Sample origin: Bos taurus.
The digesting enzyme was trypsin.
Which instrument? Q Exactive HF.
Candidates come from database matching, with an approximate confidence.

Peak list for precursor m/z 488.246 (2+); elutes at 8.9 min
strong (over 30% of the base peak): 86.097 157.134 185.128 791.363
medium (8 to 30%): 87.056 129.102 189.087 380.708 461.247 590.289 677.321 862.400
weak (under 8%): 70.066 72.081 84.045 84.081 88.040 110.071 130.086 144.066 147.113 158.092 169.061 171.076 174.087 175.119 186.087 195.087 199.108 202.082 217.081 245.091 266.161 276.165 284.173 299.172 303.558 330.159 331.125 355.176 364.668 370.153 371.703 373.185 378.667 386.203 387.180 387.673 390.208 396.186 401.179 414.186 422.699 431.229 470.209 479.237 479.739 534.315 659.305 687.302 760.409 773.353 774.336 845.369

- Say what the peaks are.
  175.119 y1
276.165 y2
390.208 y3
461.247 y4
590.289 y5
677.321 y6
791.363 y7
396.186 y7++
862.400 y8
185.128 b2
299.172 b3
386.203 b4
158.092 y1-NH3
373.185 y3-NH3
659.305 y6-H2O
330.159 y6-H2O++
773.353 y7-H2O
774.336 y7-NH3
387.180 y7-H2O++
387.673 y7-NH3++
845.369 y8-NH3
422.699 y8-H2O++
157.134 a2
479.237 parent-H2O++
174.087 int NS-CO
186.087 int AN
189.087 int SE-CO
202.082 int NS
217.081 int SE
331.125 int NSE
84.045 immonium E-H2O
86.097 immonium L/I
87.056 immonium N

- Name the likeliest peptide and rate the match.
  {"LANSEANTR": "99%"}